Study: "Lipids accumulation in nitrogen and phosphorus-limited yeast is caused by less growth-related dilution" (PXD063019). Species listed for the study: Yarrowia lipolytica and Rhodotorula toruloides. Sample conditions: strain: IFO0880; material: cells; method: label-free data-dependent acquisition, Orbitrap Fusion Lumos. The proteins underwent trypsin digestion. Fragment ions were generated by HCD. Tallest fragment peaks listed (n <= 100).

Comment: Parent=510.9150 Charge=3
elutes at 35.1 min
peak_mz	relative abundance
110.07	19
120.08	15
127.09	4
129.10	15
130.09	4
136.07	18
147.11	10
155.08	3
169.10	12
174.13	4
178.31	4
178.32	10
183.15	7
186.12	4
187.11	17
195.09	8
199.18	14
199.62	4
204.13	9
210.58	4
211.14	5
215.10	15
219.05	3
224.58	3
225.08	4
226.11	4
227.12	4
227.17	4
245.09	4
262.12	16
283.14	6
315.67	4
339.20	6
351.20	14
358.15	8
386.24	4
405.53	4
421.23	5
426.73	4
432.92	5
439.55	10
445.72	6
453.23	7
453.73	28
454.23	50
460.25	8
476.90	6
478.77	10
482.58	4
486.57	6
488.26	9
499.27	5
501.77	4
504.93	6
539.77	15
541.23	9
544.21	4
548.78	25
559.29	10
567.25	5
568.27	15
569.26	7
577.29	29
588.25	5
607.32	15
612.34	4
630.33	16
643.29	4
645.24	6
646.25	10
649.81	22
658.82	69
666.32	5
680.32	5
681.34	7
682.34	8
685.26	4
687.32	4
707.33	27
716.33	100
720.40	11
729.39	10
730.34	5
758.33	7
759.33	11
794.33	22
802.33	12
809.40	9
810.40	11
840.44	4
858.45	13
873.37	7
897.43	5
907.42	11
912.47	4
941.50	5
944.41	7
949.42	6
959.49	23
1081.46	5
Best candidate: VDYGHTEVAAHFGK
Confidence in the match: 99%
Not ruled out: n/a
Calculated mass: 1529.7263 Da
Matched intensity: 51%
Bond coverage: 13 of 13
Stretches of unproven order: none
Marked peaks: 716.33 y13(2+) | 658.82 y12(2+) | 577.29 y11(2+) | 707.33 y13-18(2+) | 548.78 y10(2+) | 959.49 y9 | 649.81 y12-18(2+) | 110.07 immonium H | 136.07 immonium Y | 187.11 a2 | 630.33 y6 | 129.10 y1-18 | 215.10 b2 | 120.08 immonium F | 539.77 y10-18(2+) | 351.20 y3 | 858.45 y8 | 802.33 b7 | 729.39 y7 | 147.11 y1 | 439.55 y12(3+) | 559.29 y5 | 204.13 y2 | 488.26 y4 | 358.15 internal YGH | 195.09 internal GH | 840.44 y8-18 | 130.09 y1-17 | 186.12 y2-18 | 315.67 y6(2+)